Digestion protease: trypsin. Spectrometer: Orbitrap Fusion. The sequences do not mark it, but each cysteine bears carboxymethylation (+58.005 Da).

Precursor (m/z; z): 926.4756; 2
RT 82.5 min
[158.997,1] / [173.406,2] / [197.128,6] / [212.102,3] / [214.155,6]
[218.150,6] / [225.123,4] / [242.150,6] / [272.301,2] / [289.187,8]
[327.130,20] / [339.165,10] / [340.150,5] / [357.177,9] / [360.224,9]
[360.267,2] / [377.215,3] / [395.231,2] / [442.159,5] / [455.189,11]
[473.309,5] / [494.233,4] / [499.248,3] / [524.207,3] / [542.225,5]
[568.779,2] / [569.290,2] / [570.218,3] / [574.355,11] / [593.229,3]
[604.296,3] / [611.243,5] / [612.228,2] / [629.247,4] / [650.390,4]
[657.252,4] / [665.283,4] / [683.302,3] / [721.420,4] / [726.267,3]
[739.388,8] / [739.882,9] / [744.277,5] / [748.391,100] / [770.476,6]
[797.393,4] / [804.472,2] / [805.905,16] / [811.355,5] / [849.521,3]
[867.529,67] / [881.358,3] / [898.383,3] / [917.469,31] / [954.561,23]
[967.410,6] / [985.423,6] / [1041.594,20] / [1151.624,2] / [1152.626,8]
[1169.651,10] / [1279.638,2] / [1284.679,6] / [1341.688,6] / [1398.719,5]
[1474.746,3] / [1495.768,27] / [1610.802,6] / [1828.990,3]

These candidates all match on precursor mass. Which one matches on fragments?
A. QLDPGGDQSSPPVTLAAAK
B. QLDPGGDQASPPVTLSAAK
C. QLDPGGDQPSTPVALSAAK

QLDPGGDQSSPPVTLAAAK, option A.

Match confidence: near certain
Fragment assignments:
- 197.128: int(PV)
- 212.102: int(PGG)
- 214.155: a2
- 218.150: y2
- 225.123: b2-NH3
- 242.150: b2
- 289.187: y3
- 327.130: int(DPGG)
- 339.165: b3-H2O
- 340.150: b3-NH3
- 357.177: b3
- 360.224: y4
- 395.231: int(PPVT)
- 455.189: int(PGGDQ)
- 473.309: y5
- 574.355: y6
- 665.283: b7-H2O
- 683.302: b7
- 739.388: y16-H2O²⁺
- 739.882: y16-NH3²⁺
- 748.391: y16²⁺
- 770.476: y8
- 797.393: y17-NH3²⁺
- 805.905: y17²⁺
- 811.355: b8
- 849.521: y9-H2O
- 867.529: y9
- 881.358: b9-NH3
- 898.383: b9
- 917.469: prec-H2O²⁺
- 954.561: y10
- 967.410: b10-H2O
- 985.423: b10
- 1041.594: y11
- 1152.626: y12-NH3
- 1169.651: y12
- 1284.679: y13
- 1398.719: y15
- 1495.768: y16
- 1610.802: y17